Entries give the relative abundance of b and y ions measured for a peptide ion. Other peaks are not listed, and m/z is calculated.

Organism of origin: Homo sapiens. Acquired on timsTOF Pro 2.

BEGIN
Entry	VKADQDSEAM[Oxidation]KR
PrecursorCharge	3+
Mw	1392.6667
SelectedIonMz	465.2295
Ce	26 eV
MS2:
(490.727, 100) = y8(2+)
(426.698, 80) = y7(2+)
(303.214, 68) = y2
(548.240, 51) = y9(2+)
(369.184, 43) = y6(2+)
(647.806, 40) = y11(2+)
(325.668, 39) = y5(2+)
(450.249, 36) = y3
(329.164, 33) = b6(2+)
(542.293, 29) = b5
(980.447, 27) = y8
(521.286, 24) = y4
(583.759, 22) = y10(2+)
(737.361, 22) = y6
(414.235, 12) = b4
(650.329, 11) = y5
(852.388, 10) = y7
END

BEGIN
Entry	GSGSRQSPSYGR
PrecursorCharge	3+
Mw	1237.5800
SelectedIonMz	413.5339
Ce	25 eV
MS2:
(547.771, 100) = y10(2+)
(519.260, 95) = y9(2+)
(504.231, 66) = b10(2+)
(289.114, 46) = b4
(482.236, 33) = y4
(660.306, 28) = b7
(579.289, 12) = y5
END

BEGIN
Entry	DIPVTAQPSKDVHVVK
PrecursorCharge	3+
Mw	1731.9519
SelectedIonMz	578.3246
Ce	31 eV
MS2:
(504.795, 100) = y9(2+)
(482.309, 83) = y4
(654.867, 81) = y12(2+)
(581.377, 50) = y5
(1008.584, 48) = y9
(345.250, 34) = y3
(568.825, 31) = y10(2+)
(704.401, 30) = y13(2+)
(752.928, 29) = y14(2+)
(911.531, 25) = y8
(696.404, 13) = y6
(824.499, 10) = y7
(1308.727, 10) = y12
END

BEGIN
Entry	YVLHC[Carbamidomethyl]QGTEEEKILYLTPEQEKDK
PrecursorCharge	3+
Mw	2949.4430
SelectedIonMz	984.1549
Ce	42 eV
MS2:
(794.377, 100) = b13(2+)
(988.993, 95) = b16(2+)
(390.235, 88) = y3
(873.431, 68) = y7
(1219.591, 64) = y20(2+)
(682.359, 49) = y11(2+)
(1216.594, 49) = b20(2+)
(1402.676, 49) = b23(2+)
(1288.121, 47) = y21(2+)
(513.282, 45) = b4
(1474.663, 44) = b12
(376.223, 42) = b3
(1250.626, 42) = y10
(850.919, 41) = b14(2+)
(737.835, 39) = b12(2+)
(519.277, 30) = y4
(1345.163, 28) = b22(2+)
(974.479, 27) = y8
(673.313, 26) = b5
(801.371, 26) = b6
(1087.563, 24) = y9
(932.451, 15) = b15(2+)
(647.336, 14) = y5
(1346.568, 12) = b11
(1363.710, 12) = y11
(1217.526, 11) = b10
END

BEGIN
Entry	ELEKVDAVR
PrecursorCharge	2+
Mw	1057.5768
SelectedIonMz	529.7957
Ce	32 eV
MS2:
(460.251, 100) = y4
(559.320, 93) = y5
(785.404, 55) = b7
(345.224, 37) = y3
(687.415, 35) = y6
(599.340, 20) = b5
(714.367, 17) = b6
(274.187, 9) = y2
(816.457, 8) = y7
END

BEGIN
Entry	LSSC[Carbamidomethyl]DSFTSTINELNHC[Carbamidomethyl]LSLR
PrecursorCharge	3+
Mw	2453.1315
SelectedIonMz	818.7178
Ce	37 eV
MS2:
(735.380, 100) = y12(2+)
(1003.984, 98) = y17(2+)
(1127.515, 92) = y19(2+)
(829.420, 81) = y14(2+)
(902.954, 79) = y15(2+)
(899.452, 72) = y7
(946.470, 67) = y16(2+)
(684.856, 56) = y11(2+)
(778.896, 51) = y13(2+)
(1083.975, 48) = b19(2+)
(450.229, 45) = y7(2+)
(1083.999, 44) = y18(2+)
(488.319, 41) = y4
(1368.705, 40) = y11
(898.361, 33) = b8
(628.314, 26) = y10(2+)
(201.123, 21) = b2
(785.409, 21) = y6
(648.350, 18) = y5
(1255.621, 18) = y10
(1141.578, 17) = y9
(1556.785, 17) = y13
(797.313, 17) = b7
(1442.610, 17) = b13
(563.213, 9) = b5
(1012.536, 8) = y8
(1171.031, 8) = y20(2+)
(1657.833, 8) = y14
END

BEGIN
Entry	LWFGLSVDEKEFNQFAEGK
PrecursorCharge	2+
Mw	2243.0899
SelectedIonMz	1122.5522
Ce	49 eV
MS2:
(551.282, 100) = y5
(1047.515, 72) = b9
(704.377, 66) = b6
(404.214, 58) = y4
(679.341, 47) = y6
(504.261, 39) = b4
(1304.652, 35) = b11
(918.472, 34) = b8
(1069.495, 31) = y9
(940.452, 30) = y8
(300.171, 15) = b2
(1441.659, 15) = y12
(447.239, 14) = b3
(1627.760, 14) = y14
END

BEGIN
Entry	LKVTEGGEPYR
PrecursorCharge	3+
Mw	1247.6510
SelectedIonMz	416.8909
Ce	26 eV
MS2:
(435.235, 100) = y3
(621.299, 45) = y5
(338.182, 33) = y2
(807.363, 31) = y7
(908.411, 22) = y8
(341.255, 19) = b3
(564.278, 18) = y4
(678.321, 15) = y6
(571.345, 11) = b5
(685.388, 10) = b7
END

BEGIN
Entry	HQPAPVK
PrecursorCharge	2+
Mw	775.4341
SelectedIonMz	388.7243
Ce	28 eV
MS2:
(511.324, 100) = y5
(246.181, 69) = y2
(363.178, 52) = b3
(266.125, 41) = b2
(531.267, 31) = b5
(414.271, 25) = y4
(630.336, 18) = b6
END

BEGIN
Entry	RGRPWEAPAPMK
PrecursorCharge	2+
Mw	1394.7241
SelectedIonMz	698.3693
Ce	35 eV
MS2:
(614.333, 100) = y6
(782.406, 73) = b6
(278.153, 54) = y2
(375.206, 53) = y3
(446.243, 41) = y4
(543.296, 39) = y5
(1021.533, 36) = b9
(853.443, 34) = b7
(1239.630, 33) = y11
(653.363, 16) = b5
END

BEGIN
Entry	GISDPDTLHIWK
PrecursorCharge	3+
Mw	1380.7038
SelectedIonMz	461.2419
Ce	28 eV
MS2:
(446.276, 100) = y3
(333.192, 76) = y2
(373.172, 74) = b4
(1009.547, 73) = y8
(912.494, 50) = y7
(797.467, 30) = y6
END

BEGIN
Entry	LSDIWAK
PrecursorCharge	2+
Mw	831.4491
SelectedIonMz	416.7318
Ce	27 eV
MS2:
(719.372, 100) = y6
(404.229, 76) = y3
(429.234, 38) = b4
(632.340, 33) = y5
(517.313, 33) = y4
(686.351, 26) = b6
(316.150, 25) = b3
(615.314, 21) = b5
(218.150, 12) = y2
END

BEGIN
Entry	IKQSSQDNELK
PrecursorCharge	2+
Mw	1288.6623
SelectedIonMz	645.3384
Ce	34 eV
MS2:
(370.245, 100) = b3
(1143.564, 72) = b10
(833.400, 40) = y7
(618.309, 38) = y5
(920.432, 37) = y8
(503.282, 35) = y4
(1048.491, 32) = y9
(1030.480, 31) = b9
(260.197, 29) = y2
END